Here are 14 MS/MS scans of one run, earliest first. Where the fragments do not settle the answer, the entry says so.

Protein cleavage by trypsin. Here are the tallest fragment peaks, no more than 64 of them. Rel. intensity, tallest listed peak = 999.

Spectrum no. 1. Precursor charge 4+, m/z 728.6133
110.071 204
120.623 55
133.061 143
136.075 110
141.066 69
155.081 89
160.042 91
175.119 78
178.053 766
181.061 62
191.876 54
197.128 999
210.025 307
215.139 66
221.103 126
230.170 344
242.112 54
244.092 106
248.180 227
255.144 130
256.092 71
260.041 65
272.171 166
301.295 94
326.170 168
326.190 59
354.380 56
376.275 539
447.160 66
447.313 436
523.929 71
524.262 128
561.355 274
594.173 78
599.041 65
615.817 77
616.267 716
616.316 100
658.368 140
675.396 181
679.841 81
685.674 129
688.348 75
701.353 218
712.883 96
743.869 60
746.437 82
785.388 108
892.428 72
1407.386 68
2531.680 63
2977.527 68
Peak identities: -
Likeliest peptide: no confident match

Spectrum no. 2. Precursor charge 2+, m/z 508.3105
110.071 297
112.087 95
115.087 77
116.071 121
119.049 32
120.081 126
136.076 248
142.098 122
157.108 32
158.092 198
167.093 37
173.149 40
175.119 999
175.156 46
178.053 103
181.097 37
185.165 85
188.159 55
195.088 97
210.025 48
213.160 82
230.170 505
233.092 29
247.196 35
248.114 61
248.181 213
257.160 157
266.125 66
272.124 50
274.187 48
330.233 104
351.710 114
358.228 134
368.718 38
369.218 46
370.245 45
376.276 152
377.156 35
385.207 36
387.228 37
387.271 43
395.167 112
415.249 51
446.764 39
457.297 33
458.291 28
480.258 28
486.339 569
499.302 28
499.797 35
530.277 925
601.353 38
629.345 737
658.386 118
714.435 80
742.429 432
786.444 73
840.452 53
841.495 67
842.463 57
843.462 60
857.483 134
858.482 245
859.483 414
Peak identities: y1 175.119; y2 274.187; y3 387.271; y4 486.339; y6 658.386; b1 358.228; b2 415.249; b3 530.277; b4 629.345; b5 742.429; b6 841.495; y1-H2O 157.108; y1-NH3 158.092; y2-NH3 257.160; y3-NH3 370.245; a1 330.233; a4 601.353; a5 714.435; parent-H2O(2+) 499.302; parent-NH3(2+) 499.797; int(VL-CO) 185.165; int(VL) 213.160; int(GDV) 272.124; int(GDVL) 385.207; imm(R-NH3) 112.087; whole tag 230.170
Likeliest peptide: [TMT6plex]-QGDVLVR
Conf.: good, 90%
Calculated mass: 1014.6025 Da | Order taken from the database: none

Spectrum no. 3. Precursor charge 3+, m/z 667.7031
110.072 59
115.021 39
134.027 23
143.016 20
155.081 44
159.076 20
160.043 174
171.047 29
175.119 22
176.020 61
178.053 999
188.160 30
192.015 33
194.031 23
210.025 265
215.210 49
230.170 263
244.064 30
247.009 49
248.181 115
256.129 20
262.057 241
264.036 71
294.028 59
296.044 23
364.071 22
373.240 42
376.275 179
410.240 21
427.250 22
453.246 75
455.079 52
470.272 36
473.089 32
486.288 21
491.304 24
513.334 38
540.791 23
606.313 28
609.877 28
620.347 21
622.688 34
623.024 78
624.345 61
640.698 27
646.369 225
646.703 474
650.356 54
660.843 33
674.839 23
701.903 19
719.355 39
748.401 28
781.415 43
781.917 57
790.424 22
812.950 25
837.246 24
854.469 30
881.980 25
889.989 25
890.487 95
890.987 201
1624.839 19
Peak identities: y1 376.275; y2 491.304; y3 620.347; y4 748.401; y6(2+) 609.877; y9(2+) 812.950; b2-CH4SO 427.250; b4-CH4SO 719.355; parent-CH4SO(3+) 646.369; whole tag 230.170; parent-CH4SO(3+)+i 646.703
Likeliest peptide: [TMT6plex]-M[Oxidation]NYEIK[TMT6plex]QEDK[TMT6plex]
Conf.: good, 90%
Calculated mass: 2000.0857 Da | Order taken from the database: N2-E4, I5-K6

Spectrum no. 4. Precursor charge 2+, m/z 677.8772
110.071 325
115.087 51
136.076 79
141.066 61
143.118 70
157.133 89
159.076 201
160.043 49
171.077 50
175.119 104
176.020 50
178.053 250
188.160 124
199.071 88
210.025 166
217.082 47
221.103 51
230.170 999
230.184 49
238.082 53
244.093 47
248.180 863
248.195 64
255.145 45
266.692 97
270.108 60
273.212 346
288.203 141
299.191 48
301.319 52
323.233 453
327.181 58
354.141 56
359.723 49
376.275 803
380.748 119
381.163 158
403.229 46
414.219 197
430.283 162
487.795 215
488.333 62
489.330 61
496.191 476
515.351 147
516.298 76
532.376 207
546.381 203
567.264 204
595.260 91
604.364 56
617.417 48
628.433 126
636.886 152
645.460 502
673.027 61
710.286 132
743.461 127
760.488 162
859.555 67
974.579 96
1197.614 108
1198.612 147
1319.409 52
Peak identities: -
Likeliest peptide: not identified

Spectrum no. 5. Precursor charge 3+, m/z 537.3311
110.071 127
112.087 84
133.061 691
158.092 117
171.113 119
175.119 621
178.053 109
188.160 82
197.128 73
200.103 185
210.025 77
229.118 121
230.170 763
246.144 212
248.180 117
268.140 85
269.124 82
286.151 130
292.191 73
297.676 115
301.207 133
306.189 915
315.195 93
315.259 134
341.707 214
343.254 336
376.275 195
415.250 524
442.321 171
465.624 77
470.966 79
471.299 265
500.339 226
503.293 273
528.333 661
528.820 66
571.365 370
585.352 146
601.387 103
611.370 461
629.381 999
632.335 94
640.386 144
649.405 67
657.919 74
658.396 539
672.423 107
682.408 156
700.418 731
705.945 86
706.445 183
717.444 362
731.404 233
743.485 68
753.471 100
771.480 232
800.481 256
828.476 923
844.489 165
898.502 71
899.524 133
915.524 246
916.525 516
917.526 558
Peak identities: -
Likeliest peptide: no confident match

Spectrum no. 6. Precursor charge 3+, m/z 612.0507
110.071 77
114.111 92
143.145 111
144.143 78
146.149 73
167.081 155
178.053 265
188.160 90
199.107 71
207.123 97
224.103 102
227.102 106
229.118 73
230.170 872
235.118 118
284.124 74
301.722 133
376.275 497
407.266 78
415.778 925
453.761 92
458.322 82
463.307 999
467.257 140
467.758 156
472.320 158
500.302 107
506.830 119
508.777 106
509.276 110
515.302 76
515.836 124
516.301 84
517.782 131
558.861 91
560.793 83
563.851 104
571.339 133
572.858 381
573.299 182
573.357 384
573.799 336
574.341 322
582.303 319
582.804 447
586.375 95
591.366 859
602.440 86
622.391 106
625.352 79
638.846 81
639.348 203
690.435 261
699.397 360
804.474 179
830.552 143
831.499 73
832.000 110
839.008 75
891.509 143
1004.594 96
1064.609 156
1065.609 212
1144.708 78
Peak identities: -
Likeliest peptide: unassigned

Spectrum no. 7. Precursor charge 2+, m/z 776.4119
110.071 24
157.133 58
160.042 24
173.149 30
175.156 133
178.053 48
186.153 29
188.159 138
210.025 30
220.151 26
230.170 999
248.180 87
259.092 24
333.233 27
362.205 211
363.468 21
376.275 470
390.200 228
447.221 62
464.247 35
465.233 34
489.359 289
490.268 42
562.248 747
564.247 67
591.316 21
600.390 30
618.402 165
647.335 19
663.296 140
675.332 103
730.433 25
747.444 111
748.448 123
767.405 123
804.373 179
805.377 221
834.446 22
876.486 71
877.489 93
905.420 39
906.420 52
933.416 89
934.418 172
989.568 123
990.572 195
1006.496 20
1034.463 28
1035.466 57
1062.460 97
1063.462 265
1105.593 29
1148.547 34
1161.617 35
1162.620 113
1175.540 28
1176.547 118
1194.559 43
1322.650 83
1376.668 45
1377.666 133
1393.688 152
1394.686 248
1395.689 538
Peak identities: y1 376.275; y2 489.359; y3 618.402; y4 747.444; y5 876.486; y6 989.568; y8 1161.617; b1 390.200; b2 447.221; b3 562.248; b4 675.332; b5 804.373; b6 933.416; b7 1062.460; b8 1175.540; y3-H2O 600.390; a1 362.205; a4 647.335; a6 905.420; a7 1034.463; whole tag 230.170; y4+i 748.448; b5+i 805.377; y5+i 877.489; a6+i 906.420; b6+i 934.418; y6+i 990.572; a7+i 1035.466; b7+i 1063.462; y8+i 1162.620; b8+i 1176.547
Likeliest peptide: [TMT6plex]-C[Carbamidomethyl]GDLEEELK[TMT6plex] isolated at M+1
Conf.: good, 90%
Calculated mass: 1549.8064 Da | Order taken from the database: none

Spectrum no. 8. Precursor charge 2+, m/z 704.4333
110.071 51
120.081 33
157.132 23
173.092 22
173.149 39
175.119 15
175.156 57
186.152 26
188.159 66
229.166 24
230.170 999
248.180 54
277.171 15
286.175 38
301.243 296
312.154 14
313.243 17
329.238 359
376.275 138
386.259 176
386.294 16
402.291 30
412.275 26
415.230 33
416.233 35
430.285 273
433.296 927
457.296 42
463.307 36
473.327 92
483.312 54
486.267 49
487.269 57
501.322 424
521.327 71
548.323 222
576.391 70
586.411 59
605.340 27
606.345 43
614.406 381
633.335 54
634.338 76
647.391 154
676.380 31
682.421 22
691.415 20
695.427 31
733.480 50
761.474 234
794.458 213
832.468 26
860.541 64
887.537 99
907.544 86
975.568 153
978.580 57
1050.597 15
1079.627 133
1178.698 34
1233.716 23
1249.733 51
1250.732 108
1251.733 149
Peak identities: y1 376.275; y2 433.296; y3 548.323; y4 647.391; y5 794.458; y6 907.544; y7 978.580; y8 1079.627; b1 329.238; b2 430.285; b3 501.322; b4 614.406; b5 761.474; b6 860.541; b7 975.568; b2-H2O 412.275; b3-H2O 483.312; a1 301.243; a2 402.291; a3 473.327; a4 586.411; a5 733.480; parent-H2O(2+) 695.427; int(TA) 173.092; int(TAL) 286.175; imm(F) 120.081; whole tag 230.170
Likeliest peptide: [TMT6plex]-VTALFVDGK[TMT6plex]
Conf.: firm, 99%
Calculated mass: 1406.8539 Da | Order taken from the database: none

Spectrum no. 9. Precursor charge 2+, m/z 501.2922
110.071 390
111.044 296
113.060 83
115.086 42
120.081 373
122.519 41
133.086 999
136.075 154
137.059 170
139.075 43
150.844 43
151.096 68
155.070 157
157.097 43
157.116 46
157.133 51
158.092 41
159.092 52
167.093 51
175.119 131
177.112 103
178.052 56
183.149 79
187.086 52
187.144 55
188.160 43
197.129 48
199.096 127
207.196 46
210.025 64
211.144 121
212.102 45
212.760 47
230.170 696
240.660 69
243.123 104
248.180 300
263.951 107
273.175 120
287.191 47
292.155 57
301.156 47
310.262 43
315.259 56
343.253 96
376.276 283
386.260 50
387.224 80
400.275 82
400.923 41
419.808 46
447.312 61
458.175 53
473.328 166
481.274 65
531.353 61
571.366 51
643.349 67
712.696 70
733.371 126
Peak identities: -
Likeliest peptide: unidentified

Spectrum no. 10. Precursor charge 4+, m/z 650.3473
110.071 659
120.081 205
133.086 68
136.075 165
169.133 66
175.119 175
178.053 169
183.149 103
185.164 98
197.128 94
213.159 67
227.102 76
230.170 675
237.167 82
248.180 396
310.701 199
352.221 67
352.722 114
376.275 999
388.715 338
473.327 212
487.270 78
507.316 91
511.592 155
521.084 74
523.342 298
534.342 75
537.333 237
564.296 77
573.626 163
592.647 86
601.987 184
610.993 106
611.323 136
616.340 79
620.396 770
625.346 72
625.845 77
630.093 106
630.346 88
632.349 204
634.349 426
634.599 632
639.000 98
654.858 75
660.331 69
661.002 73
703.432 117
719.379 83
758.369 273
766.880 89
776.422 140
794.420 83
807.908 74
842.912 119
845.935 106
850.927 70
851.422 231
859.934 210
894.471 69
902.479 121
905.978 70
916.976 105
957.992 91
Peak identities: y1 376.275; y2 523.342; y3 620.396; y3(2+) 310.701; b4 776.422; b4(2+) 388.715; b10(2+) 766.880; b10(3+) 511.592; b12(2+) 859.934; b12(3+) 573.626; b13(3+) 611.323; b14(3+) 660.331; y4-CH4SO 703.432; b10-NH3(2+) 758.369; b11-NH3(2+) 807.908; b12-H2O(2+) 850.927; b12-NH3(2+) 851.422; parent-CH4SO(4+) 634.349; imm(F) 120.081; whole tag 230.170; parent-CH4SO(4+)+i 634.599
Likeliest peptide: [TMT6plex]-RFQDEEVQRDVSIM[Oxidation]PFK[TMT6plex]
Conf.: good, 90%
Calculated mass: 2597.3678 Da | Order taken from the database: R1-D4, E5-D10, V11-S12

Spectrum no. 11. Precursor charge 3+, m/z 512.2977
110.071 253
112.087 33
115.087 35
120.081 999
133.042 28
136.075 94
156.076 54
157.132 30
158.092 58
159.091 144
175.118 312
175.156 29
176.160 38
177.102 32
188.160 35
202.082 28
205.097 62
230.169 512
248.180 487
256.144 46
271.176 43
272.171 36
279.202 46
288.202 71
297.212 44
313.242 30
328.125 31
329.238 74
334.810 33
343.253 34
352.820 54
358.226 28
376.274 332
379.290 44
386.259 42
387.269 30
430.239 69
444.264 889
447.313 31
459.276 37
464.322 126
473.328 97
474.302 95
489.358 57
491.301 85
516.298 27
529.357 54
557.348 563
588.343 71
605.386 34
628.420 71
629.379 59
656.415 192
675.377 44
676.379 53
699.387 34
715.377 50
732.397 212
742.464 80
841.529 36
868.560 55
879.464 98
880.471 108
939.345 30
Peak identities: -
Likeliest peptide: none found

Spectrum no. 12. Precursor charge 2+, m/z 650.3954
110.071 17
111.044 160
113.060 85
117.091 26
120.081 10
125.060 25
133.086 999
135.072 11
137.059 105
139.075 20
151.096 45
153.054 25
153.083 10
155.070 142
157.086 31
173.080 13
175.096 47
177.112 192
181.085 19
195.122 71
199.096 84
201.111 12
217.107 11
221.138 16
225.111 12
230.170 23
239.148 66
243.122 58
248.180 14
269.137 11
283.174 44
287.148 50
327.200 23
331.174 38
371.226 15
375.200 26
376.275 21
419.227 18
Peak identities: -
Likeliest peptide: none found

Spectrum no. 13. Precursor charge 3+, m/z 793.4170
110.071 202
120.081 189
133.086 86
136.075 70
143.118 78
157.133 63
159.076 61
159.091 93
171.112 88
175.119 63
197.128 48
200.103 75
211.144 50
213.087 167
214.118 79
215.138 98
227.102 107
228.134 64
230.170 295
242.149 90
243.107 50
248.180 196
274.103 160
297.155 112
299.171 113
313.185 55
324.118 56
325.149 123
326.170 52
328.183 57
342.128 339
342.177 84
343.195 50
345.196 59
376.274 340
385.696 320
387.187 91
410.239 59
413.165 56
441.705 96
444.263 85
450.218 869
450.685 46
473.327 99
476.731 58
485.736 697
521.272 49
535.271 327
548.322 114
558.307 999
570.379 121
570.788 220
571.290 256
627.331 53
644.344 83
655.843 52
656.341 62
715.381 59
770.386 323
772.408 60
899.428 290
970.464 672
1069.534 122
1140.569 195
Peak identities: -
Likeliest peptide: no confident match

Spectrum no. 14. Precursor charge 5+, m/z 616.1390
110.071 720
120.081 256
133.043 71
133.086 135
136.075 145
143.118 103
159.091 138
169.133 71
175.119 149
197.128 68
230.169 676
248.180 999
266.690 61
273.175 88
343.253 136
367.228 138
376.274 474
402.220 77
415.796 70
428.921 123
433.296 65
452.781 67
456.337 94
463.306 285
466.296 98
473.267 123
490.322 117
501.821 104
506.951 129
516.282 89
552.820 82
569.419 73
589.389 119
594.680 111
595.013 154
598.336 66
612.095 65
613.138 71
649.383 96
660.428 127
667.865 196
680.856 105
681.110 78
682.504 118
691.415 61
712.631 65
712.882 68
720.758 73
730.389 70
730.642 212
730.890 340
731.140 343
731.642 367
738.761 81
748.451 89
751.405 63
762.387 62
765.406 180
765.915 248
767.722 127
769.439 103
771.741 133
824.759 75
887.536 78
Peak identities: -
Likeliest peptide: none found